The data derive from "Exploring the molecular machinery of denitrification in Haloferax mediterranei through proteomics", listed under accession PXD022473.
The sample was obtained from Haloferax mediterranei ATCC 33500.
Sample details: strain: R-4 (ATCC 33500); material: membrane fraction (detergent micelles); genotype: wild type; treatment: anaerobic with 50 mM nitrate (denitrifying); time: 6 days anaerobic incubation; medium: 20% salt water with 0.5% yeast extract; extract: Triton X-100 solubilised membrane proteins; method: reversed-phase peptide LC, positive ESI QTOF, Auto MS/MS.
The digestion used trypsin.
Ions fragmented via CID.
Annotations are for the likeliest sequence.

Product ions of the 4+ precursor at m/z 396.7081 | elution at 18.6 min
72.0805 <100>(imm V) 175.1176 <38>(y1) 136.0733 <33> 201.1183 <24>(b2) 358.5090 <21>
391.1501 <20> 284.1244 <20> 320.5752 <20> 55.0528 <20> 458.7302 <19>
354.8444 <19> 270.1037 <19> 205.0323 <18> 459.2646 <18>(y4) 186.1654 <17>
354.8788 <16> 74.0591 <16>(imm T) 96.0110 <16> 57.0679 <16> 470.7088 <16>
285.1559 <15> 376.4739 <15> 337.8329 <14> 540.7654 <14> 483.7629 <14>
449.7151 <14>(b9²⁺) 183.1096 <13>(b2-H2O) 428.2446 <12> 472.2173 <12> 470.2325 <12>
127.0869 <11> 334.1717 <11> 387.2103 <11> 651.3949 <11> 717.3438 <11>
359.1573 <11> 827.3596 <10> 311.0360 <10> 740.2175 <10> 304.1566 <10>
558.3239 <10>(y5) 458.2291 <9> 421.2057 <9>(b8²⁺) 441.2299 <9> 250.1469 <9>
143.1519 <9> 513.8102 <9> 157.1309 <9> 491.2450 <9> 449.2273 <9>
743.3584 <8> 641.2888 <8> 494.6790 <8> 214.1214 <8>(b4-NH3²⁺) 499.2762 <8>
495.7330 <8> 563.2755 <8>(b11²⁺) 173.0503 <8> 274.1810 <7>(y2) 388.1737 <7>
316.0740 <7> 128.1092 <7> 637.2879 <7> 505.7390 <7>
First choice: VTSRPGQDGQVNAVR
Confidence: 90%
Modifications: none | Share of listed intensity explained: 29% | Cleavages seen: 7 of 14